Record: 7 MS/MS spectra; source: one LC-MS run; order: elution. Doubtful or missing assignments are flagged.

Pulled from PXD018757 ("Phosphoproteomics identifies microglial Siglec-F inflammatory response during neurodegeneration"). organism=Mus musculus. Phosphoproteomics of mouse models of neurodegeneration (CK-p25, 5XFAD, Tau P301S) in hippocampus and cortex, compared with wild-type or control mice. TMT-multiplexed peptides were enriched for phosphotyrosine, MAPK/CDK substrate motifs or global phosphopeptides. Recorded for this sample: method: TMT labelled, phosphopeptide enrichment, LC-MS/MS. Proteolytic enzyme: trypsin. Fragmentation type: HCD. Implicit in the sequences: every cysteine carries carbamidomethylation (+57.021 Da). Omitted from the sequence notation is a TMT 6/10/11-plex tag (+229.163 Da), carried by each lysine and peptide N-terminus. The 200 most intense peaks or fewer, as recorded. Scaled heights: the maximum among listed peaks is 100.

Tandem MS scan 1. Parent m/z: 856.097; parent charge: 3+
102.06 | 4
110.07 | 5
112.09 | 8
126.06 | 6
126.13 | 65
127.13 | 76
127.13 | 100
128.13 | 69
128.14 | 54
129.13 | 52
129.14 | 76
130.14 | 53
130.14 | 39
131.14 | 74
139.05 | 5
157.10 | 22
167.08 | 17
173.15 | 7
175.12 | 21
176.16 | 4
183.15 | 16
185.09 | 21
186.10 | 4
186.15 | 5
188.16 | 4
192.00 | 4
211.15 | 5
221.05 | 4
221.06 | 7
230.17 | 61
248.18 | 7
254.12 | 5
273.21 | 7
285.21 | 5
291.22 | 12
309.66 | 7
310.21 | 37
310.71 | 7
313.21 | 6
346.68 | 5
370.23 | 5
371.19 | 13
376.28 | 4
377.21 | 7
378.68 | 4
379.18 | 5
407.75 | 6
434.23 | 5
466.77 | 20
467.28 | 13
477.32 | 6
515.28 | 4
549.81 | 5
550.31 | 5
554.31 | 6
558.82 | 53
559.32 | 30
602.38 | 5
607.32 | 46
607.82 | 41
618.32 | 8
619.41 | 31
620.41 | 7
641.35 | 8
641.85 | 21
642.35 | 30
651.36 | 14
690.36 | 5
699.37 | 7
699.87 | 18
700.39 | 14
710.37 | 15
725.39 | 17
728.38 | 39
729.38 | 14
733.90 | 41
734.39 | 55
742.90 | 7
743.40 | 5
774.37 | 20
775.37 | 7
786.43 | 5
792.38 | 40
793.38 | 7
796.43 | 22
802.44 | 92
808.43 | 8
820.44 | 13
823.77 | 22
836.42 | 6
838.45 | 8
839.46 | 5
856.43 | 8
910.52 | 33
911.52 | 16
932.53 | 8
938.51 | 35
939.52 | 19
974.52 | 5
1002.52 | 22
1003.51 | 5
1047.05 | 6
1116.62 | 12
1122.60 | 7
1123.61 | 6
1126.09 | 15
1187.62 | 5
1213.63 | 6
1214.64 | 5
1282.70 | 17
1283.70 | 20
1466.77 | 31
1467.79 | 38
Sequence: M[+15.9949]GPSSSPIPSPS[+79.9663]PSPTDSKR
P(correct): 0.65
Other candidates: M[+15.9949]GPSSSPIPSPSPS[+79.9663]PTDSKR, probability 0.30
Localization is not certain.
Precursor neutral mass: 2565.269 Da
Peak assignments under the best match: y1 at 175.12; y3 at 619.41; y3²⁺ at 310.21; y6 at 932.53; y6²⁺ at 466.77; y8 at 1116.62; y8²⁺ at 558.82; b1 at 377.21; b2 at 434.23; b4 at 618.32; b6 at 792.38; b8 at 1002.52; y3-NH3 at 602.38; y8-H2O²⁺ at 549.81; y10-H3PO4 at 1282.70; y10-H3PO4²⁺ at 641.85; y12-H3PO4 at 1466.77; y12-H3PO4²⁺ at 733.90; b2-CH4SO at 370.23; b4-CH4SO at 554.31; b5-CH4SO at 641.35; b6-CH4SO at 728.38; b6-H2O at 774.37; b8-CH4SO at 938.51; b10-CH4SO at 1122.60; a8 at 974.52; Imm-R-NH3 at 112.09; whole tag at 230.17; reporter at 126.13; reporter at 127.13; reporter at 127.13; reporter at 128.13; reporter at 128.14; reporter at 129.13; reporter at 129.14; reporter at 130.14; reporter at 130.14; reporter at 131.14; y3²⁺+i at 310.71; y6²⁺+i at 467.28; y8²⁺+i at 559.32; y3+i at 620.41; y10-H3PO4²⁺+i at 642.35; b6-CH4SO+i at 729.38; y12-H3PO4²⁺+i at 734.39; b6-H2O+i at 775.37; b6+i at 793.38; b8-CH4SO+i at 939.52; b8+i at 1003.51; b10-CH4SO+i at 1123.61; y10-H3PO4+i at 1283.70; y12-H3PO4+i at 1467.79

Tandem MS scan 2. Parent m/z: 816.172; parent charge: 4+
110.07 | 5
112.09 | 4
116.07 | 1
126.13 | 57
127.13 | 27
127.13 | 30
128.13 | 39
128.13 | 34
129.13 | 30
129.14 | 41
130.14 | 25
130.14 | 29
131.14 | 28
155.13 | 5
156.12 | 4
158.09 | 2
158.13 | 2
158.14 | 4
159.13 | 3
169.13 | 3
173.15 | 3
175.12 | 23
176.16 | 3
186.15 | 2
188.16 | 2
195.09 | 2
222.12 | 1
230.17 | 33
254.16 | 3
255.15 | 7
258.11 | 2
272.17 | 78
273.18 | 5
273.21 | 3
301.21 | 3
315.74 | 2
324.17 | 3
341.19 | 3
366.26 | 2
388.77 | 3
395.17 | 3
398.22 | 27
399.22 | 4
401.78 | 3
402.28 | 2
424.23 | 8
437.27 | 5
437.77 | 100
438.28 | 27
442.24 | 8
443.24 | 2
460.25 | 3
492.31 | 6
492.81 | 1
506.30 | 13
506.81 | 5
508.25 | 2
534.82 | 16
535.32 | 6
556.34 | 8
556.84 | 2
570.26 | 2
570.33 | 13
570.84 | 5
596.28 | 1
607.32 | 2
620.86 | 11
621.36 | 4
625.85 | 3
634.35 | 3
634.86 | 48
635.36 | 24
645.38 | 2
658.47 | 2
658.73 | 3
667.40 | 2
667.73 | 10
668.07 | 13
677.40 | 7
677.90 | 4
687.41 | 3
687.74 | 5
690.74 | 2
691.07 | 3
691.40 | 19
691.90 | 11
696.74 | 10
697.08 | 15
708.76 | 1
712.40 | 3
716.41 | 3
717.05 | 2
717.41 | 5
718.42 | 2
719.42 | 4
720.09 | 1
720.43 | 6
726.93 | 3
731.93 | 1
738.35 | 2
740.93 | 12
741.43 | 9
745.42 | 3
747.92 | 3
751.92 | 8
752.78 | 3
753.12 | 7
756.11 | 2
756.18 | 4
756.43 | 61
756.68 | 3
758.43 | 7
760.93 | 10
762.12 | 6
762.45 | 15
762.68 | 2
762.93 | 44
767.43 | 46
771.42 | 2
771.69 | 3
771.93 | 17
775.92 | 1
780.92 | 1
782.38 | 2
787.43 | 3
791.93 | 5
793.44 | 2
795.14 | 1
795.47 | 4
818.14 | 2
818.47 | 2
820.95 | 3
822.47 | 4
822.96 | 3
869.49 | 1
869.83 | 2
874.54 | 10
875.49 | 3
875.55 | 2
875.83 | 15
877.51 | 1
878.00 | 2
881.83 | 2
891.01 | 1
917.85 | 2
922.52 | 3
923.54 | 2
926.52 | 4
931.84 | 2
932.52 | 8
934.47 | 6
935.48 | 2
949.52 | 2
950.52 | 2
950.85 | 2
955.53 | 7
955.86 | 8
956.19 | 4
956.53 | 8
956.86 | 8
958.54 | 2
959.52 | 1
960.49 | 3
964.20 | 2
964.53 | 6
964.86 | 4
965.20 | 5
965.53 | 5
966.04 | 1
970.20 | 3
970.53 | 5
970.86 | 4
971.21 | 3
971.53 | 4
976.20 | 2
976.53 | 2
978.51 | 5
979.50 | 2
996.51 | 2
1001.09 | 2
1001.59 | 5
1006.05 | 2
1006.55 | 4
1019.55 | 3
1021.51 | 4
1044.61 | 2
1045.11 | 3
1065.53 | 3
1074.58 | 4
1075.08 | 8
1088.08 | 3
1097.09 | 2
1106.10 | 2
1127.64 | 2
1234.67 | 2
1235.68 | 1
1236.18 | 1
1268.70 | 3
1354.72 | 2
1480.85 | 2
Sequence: AKTDHGAEIVYKS[+79.9663]PVVSGDTS[+79.9663]PR
P(correct): 0.50
Other candidates: AKTDHGAEIVYKSPVVS[+79.9663]GDTS[+79.9663]PR, probability 0.35; AKTDHGAEIVYKS[+79.9663]PVVS[+79.9663]GDTSPR, probability 0.10
Localization is not certain.
Precursor neutral mass: 3260.659 Da
Peak assignments under the best match: y1 at 175.12; y2 at 272.17; b1 at 301.21; b2 at 658.47; b4 at 874.54; b4²⁺ at 437.77; b5²⁺ at 506.30; b6²⁺ at 534.82; b7²⁺ at 570.33; b8 at 1268.70; b8²⁺ at 634.86; b9²⁺ at 691.40; b10 at 1480.85; b10²⁺ at 740.93; b11²⁺ at 822.47; b12²⁺ at 1001.09; b12³⁺ at 667.73; y1-NH3 at 158.09; y2-H2O at 254.16; y2-NH3 at 255.15; y3-H3PO4 at 341.19; y4-H3PO4 at 442.24; y10-H3PO4 at 996.51; b8-H2O²⁺ at 625.85; b10-H2O²⁺ at 731.93; a1 at 273.21; int. GAE at 258.11; int. HGAE at 395.17; Imm-H at 110.07; Imm-R-NH3 at 112.09; whole tag at 230.17; reporter at 126.13; reporter at 127.13; reporter at 127.13; reporter at 128.13; reporter at 128.13; reporter at 129.13; reporter at 129.14; reporter at 130.14; reporter at 130.14; reporter at 131.14; y2+i at 273.18; b4²⁺+i at 438.28; y4-H3PO4+i at 443.24; b5²⁺+i at 506.81; b6²⁺+i at 535.32; b7²⁺+i at 570.84; b8²⁺+i at 635.36; b12³⁺+i at 668.07; b9²⁺+i at 691.90; b10²⁺+i at 741.43; b11²⁺+i at 822.96

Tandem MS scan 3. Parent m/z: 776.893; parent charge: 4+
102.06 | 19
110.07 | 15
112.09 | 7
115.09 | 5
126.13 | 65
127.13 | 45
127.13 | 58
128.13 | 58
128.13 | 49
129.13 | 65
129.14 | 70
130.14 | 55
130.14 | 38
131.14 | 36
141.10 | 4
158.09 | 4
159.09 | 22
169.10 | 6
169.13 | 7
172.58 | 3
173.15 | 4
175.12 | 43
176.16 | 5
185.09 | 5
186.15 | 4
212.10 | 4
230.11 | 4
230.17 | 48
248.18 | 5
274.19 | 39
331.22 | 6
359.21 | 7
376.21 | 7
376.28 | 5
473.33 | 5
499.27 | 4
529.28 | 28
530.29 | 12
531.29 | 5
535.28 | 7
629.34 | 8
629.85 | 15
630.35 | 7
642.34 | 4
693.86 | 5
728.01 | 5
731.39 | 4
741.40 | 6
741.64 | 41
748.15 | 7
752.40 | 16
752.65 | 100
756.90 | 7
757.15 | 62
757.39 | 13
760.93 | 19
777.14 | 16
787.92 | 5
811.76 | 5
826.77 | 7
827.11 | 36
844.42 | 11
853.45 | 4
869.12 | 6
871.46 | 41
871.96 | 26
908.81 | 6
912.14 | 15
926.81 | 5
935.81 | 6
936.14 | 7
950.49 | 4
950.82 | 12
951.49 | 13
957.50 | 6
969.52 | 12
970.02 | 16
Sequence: ETS[+79.9663]PTRGEPVPAWEGKSPEQEVR
P(correct): 0.65
Other candidates: ET[+79.9663]SPTRGEPVPAWEGKSPEQEVR, probability 0.20
Localization is not certain.
Precursor neutral mass: 3103.543 Da
Peak assignments under the best match: y1 at 175.12; y2 at 274.19; y6 at 757.39; y7 at 844.42; y9²⁺ at 629.85; y13²⁺ at 871.46; y15²⁺ at 969.52; y20³⁺ at 826.77; b1 at 359.21; y1-NH3 at 158.09; b3-H3PO4 at 529.28; b8-H3PO4²⁺ at 535.28; a1 at 331.22; precursor-H3PO4⁴⁺ at 752.40; Imm-E at 102.06; Imm-R-NH3 at 112.09; Imm-W at 159.09; whole tag at 230.17; reporter at 126.13; reporter at 127.13; reporter at 127.13; reporter at 128.13; reporter at 128.13; reporter at 129.13; reporter at 129.14; reporter at 130.14; reporter at 130.14; reporter at 131.14; b3-H3PO4+i at 530.29; b3-H3PO4+2i at 531.29; y9²⁺+i at 630.35; y13²⁺+i at 871.96; y15²⁺+i at 970.02

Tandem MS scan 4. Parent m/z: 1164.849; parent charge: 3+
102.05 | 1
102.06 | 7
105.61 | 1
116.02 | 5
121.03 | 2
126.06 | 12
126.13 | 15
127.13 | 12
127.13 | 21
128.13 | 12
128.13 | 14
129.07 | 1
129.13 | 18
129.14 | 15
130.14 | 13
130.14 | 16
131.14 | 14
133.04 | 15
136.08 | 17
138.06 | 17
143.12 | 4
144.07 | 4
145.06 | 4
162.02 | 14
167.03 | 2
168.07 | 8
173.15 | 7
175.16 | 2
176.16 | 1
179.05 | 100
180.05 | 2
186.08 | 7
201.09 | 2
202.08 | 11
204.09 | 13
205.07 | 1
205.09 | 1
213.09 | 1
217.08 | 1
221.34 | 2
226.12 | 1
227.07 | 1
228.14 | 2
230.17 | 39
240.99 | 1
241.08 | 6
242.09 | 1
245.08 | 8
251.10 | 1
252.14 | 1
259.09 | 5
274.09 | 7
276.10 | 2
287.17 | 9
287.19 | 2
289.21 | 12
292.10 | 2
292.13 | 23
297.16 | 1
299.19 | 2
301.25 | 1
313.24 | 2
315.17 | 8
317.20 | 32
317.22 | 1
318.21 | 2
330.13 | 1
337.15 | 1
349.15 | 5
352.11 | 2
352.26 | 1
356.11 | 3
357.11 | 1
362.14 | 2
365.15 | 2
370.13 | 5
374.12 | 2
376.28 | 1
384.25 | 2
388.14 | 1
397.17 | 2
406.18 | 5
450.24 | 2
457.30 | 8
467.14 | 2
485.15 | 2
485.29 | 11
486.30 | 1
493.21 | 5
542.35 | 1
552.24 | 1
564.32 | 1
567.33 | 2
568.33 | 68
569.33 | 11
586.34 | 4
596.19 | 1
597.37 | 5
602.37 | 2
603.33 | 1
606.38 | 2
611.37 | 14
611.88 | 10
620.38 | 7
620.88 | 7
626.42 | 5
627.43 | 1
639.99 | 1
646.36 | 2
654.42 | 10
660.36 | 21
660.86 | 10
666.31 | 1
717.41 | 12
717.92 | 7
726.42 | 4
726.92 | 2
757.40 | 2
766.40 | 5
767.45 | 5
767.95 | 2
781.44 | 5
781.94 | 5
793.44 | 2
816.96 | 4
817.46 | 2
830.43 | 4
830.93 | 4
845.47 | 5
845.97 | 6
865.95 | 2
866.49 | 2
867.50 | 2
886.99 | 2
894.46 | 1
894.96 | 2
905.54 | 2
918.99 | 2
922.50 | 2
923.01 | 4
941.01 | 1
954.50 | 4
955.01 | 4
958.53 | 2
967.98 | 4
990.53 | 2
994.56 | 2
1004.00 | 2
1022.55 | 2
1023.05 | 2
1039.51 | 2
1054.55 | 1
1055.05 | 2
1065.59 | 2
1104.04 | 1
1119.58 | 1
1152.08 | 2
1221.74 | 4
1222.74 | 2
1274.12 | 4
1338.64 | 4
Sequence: SPAT[+79.9663]PQAKPDGAAGM[+15.9949]AAEEEEDEYSGGLC
P(correct): 0.99
Precursor neutral mass: 3491.525 Da
Peak assignments: y1 at 179.05; y2 at 292.13; y3 at 349.15; y4 at 406.18; y5 at 493.21; b1 at 317.20; b3 at 485.29; b4 at 666.31; b8²⁺ at 660.36; b10²⁺ at 766.40; b12²⁺ at 830.43; b13²⁺ at 865.95; b14²⁺ at 894.46; b15²⁺ at 967.98; b4-H3PO4 at 568.33; b6-H3PO4 at 793.44; b8-H3PO4 at 1221.74; b8-H3PO4²⁺ at 611.37; b10-H3PO4²⁺ at 717.41; b10-H2O²⁺ at 757.40; b12-H3PO4²⁺ at 781.44; b13-H3PO4²⁺ at 816.96; b14-H3PO4²⁺ at 845.47; b15-H3PO4²⁺ at 918.99; b16-H3PO4²⁺ at 954.50; b18-H3PO4²⁺ at 1054.55; a1 at 289.21; a3 at 457.30; int. GA at 129.07; int. SG at 145.06; int. AE at 201.09; int. SGG at 202.08; int. GM[+15.9949] at 205.07; int. PD at 213.09; int. ED-CO at 217.08; int. PQ at 226.12; int. ED-H2O at 227.07; int. GGL at 228.14; int. EE-H2O at 241.08; int. ED at 245.08; int. YS at 251.10; int. EE at 259.09; int. AGM[+15.9949] at 276.10; int. PQA at 297.16; int. SGGL at 315.17; int. AEE at 330.13; int. EED-H2O at 356.11; int. YSGG at 365.15; int. EEE-H2O at 370.13; int. EED at 374.12; int. EEE at 388.14; int. PQAK at 654.42; int. PQAKPD at 866.49; Imm-E at 102.06; Imm-C(cam) at 133.04; Imm-Y at 136.08; whole tag at 230.17; reporter at 126.13; reporter at 127.13; reporter at 127.13; reporter at 128.13; reporter at 128.13; reporter at 129.13; reporter at 129.14; reporter at 130.14; reporter at 130.14; reporter at 131.14; y1+i at 180.05; int. EE-H2O+i at 242.09; b1+i at 318.21; int. EED-H2O+i at 357.11; b3+i at 486.30; b4-H3PO4+i at 569.33; b8-H3PO4²⁺+i at 611.88; b8²⁺+i at 660.86; b10-H3PO4²⁺+i at 717.92; b12-H3PO4²⁺+i at 781.94; b13-H3PO4²⁺+i at 817.46; b12²⁺+i at 830.93; b14-H3PO4²⁺+i at 845.97; int. PQAKPD+i at 867.50; b14²⁺+i at 894.96; b16-H3PO4²⁺+i at 955.01; b18-H3PO4²⁺+i at 1055.05; b8-H3PO4+i at 1222.74

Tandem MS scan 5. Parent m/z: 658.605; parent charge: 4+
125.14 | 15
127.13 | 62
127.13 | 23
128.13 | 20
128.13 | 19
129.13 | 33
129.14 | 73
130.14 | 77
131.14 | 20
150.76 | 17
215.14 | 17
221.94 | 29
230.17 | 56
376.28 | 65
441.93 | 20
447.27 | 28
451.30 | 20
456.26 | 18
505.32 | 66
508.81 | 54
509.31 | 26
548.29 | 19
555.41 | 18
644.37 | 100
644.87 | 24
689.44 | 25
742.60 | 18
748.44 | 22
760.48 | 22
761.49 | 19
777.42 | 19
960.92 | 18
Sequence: GSLGKDTTS[+79.9663]PM[+15.9949]ELAALEK
P(correct): 0.70
Other candidates: GSLGKDTT[+79.9663]SPM[+15.9949]ELAALEK, probability 0.10; GSLGKDT[+79.9663]TSPM[+15.9949]ELAALEK, probability 0.05
Localization is not certain.
Precursor neutral mass: 2630.391 Da
Peak assignments under the best match: y1 at 376.28; y2 at 505.32; y4 at 689.44; y5 at 760.48; b5²⁺ at 451.30; b6²⁺ at 508.81; b9-H3PO4²⁺ at 644.37; whole tag at 230.17; reporter at 127.13; reporter at 127.13; reporter at 128.13; reporter at 128.13; reporter at 129.13; reporter at 129.14; reporter at 130.14; reporter at 131.14; b6²⁺+i at 509.31; b9-H3PO4²⁺+i at 644.87; y5+i at 761.49

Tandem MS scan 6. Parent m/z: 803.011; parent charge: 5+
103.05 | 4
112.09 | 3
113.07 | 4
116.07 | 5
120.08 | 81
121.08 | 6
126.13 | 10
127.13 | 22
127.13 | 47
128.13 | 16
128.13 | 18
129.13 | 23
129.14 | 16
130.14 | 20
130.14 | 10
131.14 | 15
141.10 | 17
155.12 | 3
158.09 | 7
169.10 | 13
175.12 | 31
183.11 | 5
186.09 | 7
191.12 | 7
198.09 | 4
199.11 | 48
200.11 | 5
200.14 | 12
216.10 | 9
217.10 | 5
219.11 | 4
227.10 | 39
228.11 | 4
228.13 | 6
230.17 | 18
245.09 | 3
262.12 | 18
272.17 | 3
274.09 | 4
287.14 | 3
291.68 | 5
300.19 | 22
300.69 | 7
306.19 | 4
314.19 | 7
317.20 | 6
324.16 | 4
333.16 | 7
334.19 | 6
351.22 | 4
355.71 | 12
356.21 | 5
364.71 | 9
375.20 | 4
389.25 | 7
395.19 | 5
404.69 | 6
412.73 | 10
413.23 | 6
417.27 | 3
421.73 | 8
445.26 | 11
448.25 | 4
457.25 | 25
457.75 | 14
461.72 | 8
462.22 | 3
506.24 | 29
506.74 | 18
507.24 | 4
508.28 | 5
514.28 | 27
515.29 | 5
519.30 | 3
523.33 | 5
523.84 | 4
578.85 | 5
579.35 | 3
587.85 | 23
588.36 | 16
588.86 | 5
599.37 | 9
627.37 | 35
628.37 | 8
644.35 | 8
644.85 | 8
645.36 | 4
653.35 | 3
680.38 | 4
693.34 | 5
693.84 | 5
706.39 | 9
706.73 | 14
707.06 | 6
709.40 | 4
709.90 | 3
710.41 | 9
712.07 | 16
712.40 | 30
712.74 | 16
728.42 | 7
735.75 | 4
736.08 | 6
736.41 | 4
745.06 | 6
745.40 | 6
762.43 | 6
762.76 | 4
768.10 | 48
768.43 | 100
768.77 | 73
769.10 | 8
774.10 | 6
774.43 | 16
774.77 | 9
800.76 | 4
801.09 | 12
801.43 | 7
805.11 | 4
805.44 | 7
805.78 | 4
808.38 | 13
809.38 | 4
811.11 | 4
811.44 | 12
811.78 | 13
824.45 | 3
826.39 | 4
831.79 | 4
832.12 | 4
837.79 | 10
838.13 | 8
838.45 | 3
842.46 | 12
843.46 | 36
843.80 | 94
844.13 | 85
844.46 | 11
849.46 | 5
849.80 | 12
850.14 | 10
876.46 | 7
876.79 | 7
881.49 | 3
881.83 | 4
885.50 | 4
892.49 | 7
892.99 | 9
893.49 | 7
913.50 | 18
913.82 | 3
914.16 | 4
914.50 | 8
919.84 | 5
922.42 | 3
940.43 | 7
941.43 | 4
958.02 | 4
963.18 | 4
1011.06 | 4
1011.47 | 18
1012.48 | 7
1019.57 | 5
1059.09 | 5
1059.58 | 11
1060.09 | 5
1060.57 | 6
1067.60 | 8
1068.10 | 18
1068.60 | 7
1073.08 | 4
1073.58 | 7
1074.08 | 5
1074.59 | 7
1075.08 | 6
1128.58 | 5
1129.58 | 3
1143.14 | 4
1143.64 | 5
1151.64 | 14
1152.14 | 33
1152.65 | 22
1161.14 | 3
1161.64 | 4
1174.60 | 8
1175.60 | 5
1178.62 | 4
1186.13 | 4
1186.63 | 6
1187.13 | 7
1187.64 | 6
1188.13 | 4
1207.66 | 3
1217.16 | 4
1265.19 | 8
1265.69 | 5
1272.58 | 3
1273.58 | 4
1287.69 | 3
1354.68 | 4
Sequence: SQS[+79.9663]LTNAFNLPEPAPPRPSLS[+79.9663]QDEVKAETIR
P(correct): 0.55
Other candidates: SQS[+79.9663]LTNAFNLPEPAPPRPS[+79.9663]LSQDEVKAETIR, probability 0.45
Localization is not certain.
Precursor neutral mass: 4010.019 Da
Peak assignments under the best match: y1 at 175.12; y3 at 389.25; y7²⁺ at 523.33; y8²⁺ at 587.85; y10²⁺ at 709.40; y19³⁺ at 800.76; b1 at 317.20; b2 at 445.26; b5 at 826.39; b6 at 940.43; b7 at 1011.47; b9 at 1272.58; y1-NH3 at 158.09; y8-H2O²⁺ at 578.85; y14-H3PO4²⁺ at 892.49; y17-H3PO4²⁺ at 1067.60; y19-H3PO4²⁺ at 1151.64; b3-H3PO4 at 514.28; b4-H3PO4 at 627.37; b5-H3PO4 at 728.42; b5-H2O at 808.38; b6-H3PO4 at 842.46; b6-H2O at 922.42; b7-H3PO4 at 913.50; b8-H3PO4 at 1060.57; b9-H3PO4 at 1174.60; b10-H3PO4 at 1287.69; a2 at 417.27; int. TNA at 287.14; int. PEP at 324.16; int. NAF at 333.16; int. PPR at 351.22; int. FNL at 375.20; int. PEPA at 395.19; int. PAPPR at 519.30; Imm-R-NH3 at 112.09; Imm-F at 120.08; whole tag at 230.17; reporter at 126.13; reporter at 127.13; reporter at 127.13; reporter at 128.13; reporter at 128.13; reporter at 129.13; reporter at 129.14; reporter at 130.14; reporter at 130.14; reporter at 131.14; Imm-F+i at 121.08; b3-H3PO4+i at 515.29; y7²⁺+i at 523.84; y8-H2O²⁺+i at 579.35; y8²⁺+i at 588.36; y8²⁺+2i at 588.86; b4-H3PO4+i at 628.37; y10²⁺+i at 709.90; b5-H2O+i at 809.38; y14-H3PO4²⁺+i at 892.99; y14-H3PO4²⁺+2i at 893.49; b7-H3PO4+i at 914.50; b6+i at 941.43; b7+i at 1012.48; y17-H3PO4²⁺+i at 1068.10; y17-H3PO4²⁺+2i at 1068.60; y19-H3PO4²⁺+i at 1152.14; y19-H3PO4²⁺+2i at 1152.65; b9-H3PO4+i at 1175.60; b9+i at 1273.58

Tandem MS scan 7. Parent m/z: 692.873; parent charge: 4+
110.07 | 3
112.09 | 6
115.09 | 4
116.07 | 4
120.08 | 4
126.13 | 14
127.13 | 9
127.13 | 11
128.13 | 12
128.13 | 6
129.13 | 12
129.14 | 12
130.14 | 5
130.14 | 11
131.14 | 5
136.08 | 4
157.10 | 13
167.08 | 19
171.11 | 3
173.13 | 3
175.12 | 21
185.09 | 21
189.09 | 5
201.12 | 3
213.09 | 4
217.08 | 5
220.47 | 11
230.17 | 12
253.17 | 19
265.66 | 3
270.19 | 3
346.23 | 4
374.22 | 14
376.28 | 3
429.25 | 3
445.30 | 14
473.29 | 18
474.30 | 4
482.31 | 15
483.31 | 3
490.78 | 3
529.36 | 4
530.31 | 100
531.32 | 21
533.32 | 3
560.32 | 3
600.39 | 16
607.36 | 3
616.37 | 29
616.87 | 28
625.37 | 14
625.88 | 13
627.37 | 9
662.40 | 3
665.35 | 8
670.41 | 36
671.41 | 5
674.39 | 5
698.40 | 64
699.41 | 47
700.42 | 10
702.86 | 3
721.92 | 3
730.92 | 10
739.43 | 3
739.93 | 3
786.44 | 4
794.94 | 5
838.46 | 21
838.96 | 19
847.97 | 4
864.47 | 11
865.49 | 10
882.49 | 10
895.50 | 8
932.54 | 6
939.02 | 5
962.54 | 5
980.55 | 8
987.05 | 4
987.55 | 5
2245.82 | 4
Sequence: GSVGPAPSLS[+79.9663]ELDLRPPSPINLSR
P(correct): 0.90
Precursor neutral mass: 2767.463 Da
Peak assignments: y1 at 175.12; y7 at 786.44; y9 at 980.55; y9²⁺ at 490.78; y11²⁺ at 625.37; y13²⁺ at 739.43; b2 at 374.22; b3 at 473.29; b4 at 530.31; b5 at 627.37; b6 at 698.40; b8 at 882.49; y9-H2O at 962.54; y11-H2O²⁺ at 616.37; y13-NH3²⁺ at 730.92; y14-H2O²⁺ at 794.94; y15-H3PO4²⁺ at 838.46; y18-H3PO4²⁺ at 987.05; b8-H2O at 864.47; a2 at 346.23; a3 at 445.30; a6 at 670.41; int. VG at 157.10; int. PS-H2O at 167.08; int. SL-CO at 173.13; int. PS at 185.09; int. SL at 201.12; int. LR at 270.19; Imm-R-NH3 at 112.09; whole tag at 230.17; reporter at 126.13; reporter at 127.13; reporter at 127.13; reporter at 128.13; reporter at 128.13; reporter at 129.13; reporter at 129.14; reporter at 130.14; reporter at 130.14; reporter at 131.14; b3+i at 474.30; b4+i at 531.32; y11-H2O²⁺+i at 616.87; y11²⁺+i at 625.88; a6+i at 671.41; b6+i at 699.41; b6+2i at 700.42; y13²⁺+i at 739.93; y15-H3PO4²⁺+i at 838.96; y18-H3PO4²⁺+i at 987.55